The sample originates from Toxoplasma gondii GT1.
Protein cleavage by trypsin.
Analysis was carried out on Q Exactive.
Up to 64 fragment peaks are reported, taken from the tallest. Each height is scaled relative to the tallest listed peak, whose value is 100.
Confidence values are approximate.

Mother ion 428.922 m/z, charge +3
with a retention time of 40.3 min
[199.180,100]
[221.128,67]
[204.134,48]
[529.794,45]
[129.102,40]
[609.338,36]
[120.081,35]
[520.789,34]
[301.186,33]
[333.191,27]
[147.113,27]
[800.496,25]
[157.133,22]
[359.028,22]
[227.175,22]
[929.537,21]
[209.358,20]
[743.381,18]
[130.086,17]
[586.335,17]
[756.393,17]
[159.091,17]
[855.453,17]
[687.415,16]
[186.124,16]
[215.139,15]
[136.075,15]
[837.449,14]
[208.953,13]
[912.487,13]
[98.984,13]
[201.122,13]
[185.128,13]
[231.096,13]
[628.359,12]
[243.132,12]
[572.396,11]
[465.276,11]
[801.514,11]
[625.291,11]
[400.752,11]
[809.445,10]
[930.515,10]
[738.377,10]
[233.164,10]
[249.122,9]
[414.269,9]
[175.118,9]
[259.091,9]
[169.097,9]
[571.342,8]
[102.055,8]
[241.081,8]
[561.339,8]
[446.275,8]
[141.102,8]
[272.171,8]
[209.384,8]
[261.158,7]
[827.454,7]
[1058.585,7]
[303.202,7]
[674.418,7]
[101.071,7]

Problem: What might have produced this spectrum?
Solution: LIEELDRLVGK
How sure: 99%
Lower-ranked matches: none close

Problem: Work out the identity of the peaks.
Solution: 199.180 is a2+, 204.134 is y2+, 529.794 is y9++, 129.102 is y1-H2O+, 520.789 is y9-H2O++, 147.113 is y1+, 800.496 is y7+, 227.175 is b2+, 929.537 is y8+, 130.086 is y1-NH3+, 586.335 is y10++, 687.415 is y6+, 186.124 is y2-H2O+, 465.276 is y8++, 400.752 is y7++, 102.055 is immonium E, 1058.585 is y9+, 303.202 is y3+

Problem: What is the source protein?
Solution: Obg-like ATPase 1 (TGGT1_214350, A0A125YQA5), residues 162 to 172.

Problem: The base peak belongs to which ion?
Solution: That peak, m/z 199.180, is a2+: the first 2 residues (LI), charge 1+, minus CO.

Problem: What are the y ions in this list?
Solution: y1, y2, y3, y6, y7, y8, y9 and y10.

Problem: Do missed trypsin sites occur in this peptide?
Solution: 1, namely after R7.